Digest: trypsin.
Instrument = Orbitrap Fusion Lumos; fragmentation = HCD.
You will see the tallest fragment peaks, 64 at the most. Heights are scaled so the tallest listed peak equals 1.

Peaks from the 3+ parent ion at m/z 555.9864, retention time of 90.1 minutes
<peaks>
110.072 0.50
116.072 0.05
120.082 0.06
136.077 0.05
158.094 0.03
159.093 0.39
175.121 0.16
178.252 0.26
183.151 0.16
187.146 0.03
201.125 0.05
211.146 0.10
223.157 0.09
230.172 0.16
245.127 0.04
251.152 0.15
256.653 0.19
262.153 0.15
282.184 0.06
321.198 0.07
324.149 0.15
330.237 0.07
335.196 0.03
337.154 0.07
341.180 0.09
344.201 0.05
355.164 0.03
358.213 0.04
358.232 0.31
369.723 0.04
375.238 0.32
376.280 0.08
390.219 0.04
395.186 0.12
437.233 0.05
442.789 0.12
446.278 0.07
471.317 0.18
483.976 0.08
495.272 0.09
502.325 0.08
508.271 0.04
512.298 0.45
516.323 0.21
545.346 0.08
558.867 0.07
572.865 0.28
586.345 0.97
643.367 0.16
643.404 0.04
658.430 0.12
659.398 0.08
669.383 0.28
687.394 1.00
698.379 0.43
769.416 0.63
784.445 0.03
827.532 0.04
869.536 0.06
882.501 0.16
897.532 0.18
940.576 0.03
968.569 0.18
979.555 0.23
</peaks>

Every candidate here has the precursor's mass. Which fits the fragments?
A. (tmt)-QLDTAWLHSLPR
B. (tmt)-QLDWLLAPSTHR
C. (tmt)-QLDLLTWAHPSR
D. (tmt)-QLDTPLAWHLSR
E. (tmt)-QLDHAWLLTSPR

The answer is D.

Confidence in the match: high
Peaks accounted for: 175.121 = y1+, 262.153 = y2+, 375.238 = y3+, 512.298 = y4+, 256.653 = y4++, 698.379 = y5+, 769.416 = y6+, 882.501 = y7+, 979.555 = y8+, 358.232 = b1+, 471.317 = b2+, 586.345 = b3+, 687.394 = b4+, 784.445 = b5+, 897.532 = b6+, 968.569 = b7+, 158.094 = y1-NH3+, 245.127 = y2-NH3+, 358.213 = y3-NH3+, 495.272 = y4-NH3+, 341.180 = y5-NH3++, 669.383 = b4-H2O+, 330.237 = a1+, 659.398 = a4+, 869.536 = a6+, 940.576 = a7+, 183.151 = internal-PL-CO, 201.125 = internal-LS, 211.146 = internal-PL, 223.157 = internal-HL-CO, 251.152 = internal-HL, 282.184 = internal-PLA, 324.149 = internal-WH, 395.186 = internal-AWH, 437.233 = internal-WHL, 508.271 = internal-LAWH, 110.072 = imm. H, 159.093 = imm. W, 230.172 = cleaved tag